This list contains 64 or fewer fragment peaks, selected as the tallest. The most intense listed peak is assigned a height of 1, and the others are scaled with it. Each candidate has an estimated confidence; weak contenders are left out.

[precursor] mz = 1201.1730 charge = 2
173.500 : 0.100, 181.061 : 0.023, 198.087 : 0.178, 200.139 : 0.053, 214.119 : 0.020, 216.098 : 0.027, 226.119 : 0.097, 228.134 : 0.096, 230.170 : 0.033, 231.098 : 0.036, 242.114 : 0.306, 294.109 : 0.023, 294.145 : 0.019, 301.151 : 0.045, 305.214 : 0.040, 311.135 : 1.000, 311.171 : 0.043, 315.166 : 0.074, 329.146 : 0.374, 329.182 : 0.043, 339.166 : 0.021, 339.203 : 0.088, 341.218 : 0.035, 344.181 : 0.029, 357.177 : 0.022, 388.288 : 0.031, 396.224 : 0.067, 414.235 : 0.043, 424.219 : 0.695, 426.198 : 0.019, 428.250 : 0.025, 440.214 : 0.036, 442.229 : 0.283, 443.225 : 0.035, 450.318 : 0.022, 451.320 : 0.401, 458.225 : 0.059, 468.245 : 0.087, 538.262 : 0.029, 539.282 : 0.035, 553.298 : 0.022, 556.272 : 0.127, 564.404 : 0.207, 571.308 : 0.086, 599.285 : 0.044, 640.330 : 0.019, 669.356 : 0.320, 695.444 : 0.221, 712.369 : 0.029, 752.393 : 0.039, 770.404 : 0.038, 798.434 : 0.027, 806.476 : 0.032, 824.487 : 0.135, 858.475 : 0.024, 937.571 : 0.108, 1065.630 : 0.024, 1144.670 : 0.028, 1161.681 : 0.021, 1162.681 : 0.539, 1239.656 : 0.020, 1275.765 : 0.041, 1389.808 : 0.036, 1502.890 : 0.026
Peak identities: y(1) +K[TMTpro] 451.32; y(2) +L 564.40; y(3) +M 695.44; y(4) +E 824.49; y(5) +L 937.57; y(6) +Q 1065.63; y(7) +P 1162.68; y(8) +L 1275.77; y(9) +N 1389.81; y(10) +L 1502.89; b(2) +[Acetyl]-AQ 242.11; b(3) +S 329.15; b(4) +I 442.23; b(5) +N 556.27; b(6) +I 669.36; b(7) +T 770.40; b(11) 1239.66; y(4)-H2O 806.48; y(7)-H2O 1144.67; y(12)-NH3²⁺ 858.48; b(3)-H2O 311.14; b(4)-H2O 424.22; b(5)-H2O 538.26; b(7)-H2O 752.39; a(2) 214.12; a(3) 301.15; a(4) 414.24; int(QS-H2O) 198.09; int(IN-CO) 200.14; int(QS) 216.10; int(PQ) 226.12; int(IN) 228.13; int(TE) 231.10; int(QSI-H2O) 311.17; int(SIN) 315.17; int(QSI) 329.18; int(ELN-H2O) 339.17; int(LPQ) 339.20; int(INI) 341.22; int(ITE) 344.18; int(ELN) 357.18; int(SINI) 428.25; int(QSIN) 443.23; int(NITE) 458.23; int(PQLE) 468.25; int(PQLEM) 599.29; int(PQLEML) 712.37; cleaved tag 305.21
What it could be:
* [Acetyl]-AQSINITELNLPQLEMLK[TMTpro] - 99%
Modifications: acetylation on the N-terminus and a TMTpro tag on K18; Molecular formula: C100[13C]7H182N24[15N]2O33S; Error: +2.3 ppm; Explained intensity: 92%; Bonds covered: 16 of 17; Observed mass: 2400.331 Da; Stretches of unproven order: A1-Q2

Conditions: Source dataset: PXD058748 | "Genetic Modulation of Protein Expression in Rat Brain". Species: Rattus norvegicus. Conditions of this sample: material: whole brain. Enzyme used for proteolysis: trypsin. How were the spectra acquired? On Orbitrap Fusion, using HCD.